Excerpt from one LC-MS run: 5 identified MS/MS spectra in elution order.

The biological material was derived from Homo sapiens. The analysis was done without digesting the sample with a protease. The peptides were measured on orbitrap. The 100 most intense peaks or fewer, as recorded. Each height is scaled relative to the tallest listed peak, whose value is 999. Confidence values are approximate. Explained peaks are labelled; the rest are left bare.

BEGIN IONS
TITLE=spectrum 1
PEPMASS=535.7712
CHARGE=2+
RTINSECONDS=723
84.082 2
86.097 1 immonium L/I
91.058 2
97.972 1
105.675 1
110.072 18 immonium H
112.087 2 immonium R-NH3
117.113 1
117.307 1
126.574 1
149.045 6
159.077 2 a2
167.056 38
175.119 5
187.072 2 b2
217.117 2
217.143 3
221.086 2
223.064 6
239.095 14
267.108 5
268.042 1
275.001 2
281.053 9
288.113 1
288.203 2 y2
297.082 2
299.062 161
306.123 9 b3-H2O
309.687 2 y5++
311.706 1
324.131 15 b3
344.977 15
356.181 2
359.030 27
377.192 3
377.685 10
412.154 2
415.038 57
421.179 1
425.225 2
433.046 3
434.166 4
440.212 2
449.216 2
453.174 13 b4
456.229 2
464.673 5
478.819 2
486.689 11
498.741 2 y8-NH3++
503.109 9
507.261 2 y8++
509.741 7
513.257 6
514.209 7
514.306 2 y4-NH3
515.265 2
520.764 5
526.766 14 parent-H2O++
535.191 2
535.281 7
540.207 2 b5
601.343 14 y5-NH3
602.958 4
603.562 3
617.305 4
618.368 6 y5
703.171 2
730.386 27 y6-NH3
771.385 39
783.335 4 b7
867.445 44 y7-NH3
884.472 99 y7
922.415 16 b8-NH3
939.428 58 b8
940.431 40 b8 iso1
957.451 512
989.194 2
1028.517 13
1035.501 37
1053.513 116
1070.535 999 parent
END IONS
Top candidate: GEHESSRRI
P(correct): 90%
Mass error: +1.3 ppm | Bonds covered: 7 of 8

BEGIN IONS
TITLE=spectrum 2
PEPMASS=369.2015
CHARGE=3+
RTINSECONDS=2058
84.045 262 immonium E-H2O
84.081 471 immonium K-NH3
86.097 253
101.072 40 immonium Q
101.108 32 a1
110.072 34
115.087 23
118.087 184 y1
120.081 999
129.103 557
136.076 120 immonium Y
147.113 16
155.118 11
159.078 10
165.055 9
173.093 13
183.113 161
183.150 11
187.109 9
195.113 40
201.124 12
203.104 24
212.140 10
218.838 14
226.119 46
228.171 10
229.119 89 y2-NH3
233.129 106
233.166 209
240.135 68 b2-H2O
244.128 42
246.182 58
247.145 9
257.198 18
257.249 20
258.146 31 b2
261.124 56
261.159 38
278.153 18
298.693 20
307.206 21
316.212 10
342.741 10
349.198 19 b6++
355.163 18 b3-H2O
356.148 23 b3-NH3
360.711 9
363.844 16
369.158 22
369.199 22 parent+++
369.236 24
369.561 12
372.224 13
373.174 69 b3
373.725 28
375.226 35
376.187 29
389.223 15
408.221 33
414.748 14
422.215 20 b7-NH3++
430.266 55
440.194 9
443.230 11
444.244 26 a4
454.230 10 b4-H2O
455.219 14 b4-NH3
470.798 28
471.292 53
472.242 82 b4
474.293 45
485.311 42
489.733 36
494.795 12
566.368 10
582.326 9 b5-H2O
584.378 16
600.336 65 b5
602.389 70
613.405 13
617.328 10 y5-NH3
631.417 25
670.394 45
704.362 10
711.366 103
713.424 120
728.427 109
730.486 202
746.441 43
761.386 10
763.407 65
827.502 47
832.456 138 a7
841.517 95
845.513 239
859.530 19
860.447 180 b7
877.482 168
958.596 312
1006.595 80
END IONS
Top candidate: KEDVKPYQV
P(correct): 90%
Mass error: +1.0 ppm | Bonds covered: 7 of 8

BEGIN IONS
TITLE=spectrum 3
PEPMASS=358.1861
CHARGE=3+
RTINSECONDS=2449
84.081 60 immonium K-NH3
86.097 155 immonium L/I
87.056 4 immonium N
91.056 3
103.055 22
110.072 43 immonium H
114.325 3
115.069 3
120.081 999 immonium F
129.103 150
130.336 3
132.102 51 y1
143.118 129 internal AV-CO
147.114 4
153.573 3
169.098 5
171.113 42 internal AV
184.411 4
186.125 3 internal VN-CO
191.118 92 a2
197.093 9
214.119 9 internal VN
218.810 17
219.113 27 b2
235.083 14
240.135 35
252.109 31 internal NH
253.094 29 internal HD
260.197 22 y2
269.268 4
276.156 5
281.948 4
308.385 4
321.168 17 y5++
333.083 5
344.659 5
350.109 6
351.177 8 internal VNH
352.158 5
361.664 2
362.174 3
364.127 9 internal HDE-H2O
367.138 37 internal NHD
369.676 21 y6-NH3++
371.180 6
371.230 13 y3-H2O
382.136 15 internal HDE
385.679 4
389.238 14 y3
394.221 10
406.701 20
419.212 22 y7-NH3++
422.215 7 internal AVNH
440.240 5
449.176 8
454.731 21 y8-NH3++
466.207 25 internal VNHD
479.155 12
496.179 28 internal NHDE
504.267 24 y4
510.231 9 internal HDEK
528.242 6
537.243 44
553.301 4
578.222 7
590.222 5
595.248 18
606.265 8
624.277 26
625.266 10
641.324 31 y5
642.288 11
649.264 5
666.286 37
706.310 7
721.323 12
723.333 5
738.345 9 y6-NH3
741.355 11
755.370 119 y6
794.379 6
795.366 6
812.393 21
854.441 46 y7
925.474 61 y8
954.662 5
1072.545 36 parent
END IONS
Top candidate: FAVNHDEKL
P(correct): 99%
Mass error: +1.5 ppm | Bonds covered: 8 of 8

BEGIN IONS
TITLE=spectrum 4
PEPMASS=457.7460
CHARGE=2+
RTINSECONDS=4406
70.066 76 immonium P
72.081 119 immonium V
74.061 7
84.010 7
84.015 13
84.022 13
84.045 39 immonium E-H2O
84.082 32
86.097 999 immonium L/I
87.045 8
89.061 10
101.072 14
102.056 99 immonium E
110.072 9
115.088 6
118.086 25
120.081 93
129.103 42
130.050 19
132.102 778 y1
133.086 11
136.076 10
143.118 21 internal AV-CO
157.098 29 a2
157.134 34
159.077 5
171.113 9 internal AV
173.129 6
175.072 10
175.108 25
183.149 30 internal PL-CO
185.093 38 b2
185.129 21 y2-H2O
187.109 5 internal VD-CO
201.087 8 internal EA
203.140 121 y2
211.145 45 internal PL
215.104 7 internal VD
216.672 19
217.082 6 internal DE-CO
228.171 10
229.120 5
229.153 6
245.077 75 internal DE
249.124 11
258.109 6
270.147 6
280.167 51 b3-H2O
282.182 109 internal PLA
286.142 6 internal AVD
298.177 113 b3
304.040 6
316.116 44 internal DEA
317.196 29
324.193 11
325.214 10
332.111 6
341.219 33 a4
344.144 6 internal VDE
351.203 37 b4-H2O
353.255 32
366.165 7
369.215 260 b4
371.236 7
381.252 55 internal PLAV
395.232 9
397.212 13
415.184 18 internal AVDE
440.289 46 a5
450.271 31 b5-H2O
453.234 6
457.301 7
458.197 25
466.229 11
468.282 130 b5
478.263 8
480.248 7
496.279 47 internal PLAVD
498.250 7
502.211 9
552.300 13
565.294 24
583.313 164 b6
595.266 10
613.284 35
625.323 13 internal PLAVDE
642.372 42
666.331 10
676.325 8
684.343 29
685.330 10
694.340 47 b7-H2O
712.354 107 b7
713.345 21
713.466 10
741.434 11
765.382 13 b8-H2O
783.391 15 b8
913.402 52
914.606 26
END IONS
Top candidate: SPLAVDEAL
P(correct): 99%
Mass error: +1.9 ppm | Bonds covered: 7 of 8

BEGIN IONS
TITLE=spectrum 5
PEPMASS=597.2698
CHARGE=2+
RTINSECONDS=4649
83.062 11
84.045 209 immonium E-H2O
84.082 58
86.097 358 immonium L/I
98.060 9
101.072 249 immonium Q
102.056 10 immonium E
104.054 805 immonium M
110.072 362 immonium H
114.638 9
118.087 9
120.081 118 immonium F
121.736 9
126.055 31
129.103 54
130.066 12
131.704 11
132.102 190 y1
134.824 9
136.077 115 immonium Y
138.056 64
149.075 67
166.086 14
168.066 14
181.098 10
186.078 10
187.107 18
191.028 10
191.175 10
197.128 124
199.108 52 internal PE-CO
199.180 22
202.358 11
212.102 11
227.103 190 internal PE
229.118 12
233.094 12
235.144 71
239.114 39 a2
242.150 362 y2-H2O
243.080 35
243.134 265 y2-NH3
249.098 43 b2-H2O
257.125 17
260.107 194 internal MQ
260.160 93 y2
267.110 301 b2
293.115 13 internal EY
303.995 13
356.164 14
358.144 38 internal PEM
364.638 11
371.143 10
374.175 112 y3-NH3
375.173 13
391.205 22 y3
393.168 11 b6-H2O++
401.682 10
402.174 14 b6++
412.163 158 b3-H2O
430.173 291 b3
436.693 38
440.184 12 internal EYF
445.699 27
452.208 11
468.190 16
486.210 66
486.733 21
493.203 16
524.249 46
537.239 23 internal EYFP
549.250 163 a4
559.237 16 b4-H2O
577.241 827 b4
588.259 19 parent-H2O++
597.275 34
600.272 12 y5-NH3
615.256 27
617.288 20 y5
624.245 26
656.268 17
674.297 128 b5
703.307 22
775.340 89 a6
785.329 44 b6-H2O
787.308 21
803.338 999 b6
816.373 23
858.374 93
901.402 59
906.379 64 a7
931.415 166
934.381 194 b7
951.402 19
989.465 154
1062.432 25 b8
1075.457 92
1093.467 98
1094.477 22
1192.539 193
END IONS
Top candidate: HEYFPEMQI
P(correct): 99%
Mass error: +2.3 ppm | Bonds covered: 7 of 8